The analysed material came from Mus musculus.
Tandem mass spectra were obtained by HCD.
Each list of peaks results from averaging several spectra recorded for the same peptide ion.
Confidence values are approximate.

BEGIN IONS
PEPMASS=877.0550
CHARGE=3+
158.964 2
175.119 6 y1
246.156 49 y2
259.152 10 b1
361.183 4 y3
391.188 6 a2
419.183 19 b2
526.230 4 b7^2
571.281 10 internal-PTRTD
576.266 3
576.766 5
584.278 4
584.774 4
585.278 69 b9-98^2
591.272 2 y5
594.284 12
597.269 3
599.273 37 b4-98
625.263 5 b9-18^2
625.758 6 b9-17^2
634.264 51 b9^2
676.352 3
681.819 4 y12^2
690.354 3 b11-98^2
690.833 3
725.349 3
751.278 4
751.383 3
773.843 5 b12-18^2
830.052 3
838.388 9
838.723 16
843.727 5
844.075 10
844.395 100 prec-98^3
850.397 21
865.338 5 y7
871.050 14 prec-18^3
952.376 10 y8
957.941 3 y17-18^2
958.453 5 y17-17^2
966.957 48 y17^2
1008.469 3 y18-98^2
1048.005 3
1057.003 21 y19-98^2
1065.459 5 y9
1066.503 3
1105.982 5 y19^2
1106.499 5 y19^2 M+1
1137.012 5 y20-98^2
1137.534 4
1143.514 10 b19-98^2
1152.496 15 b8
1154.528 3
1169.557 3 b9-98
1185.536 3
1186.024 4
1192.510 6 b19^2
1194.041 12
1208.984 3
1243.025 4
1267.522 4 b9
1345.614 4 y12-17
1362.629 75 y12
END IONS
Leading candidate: [iTRAQ4plex]-NC[Carbamidomethyl]PT[Phospho]PTRTDPISLSNC[Carbamidomethyl]TEDAR, confident, 99%
Mods: an iTRAQ 4-plex tag on the N-terminus, carbamidomethylation on C2, phosphorylation on T4 and carbamidomethylation on C16; Chemical formula: C99[13C]3H170N32[15N]O42PS2; Intensity explained: 81%; Backbone bonds with an ion: 13 of 20; Organism: Mus musculus; Order not fixed by the main ion series: P3-T4, P5-R7, P10-S12, N15-C16, T17-E18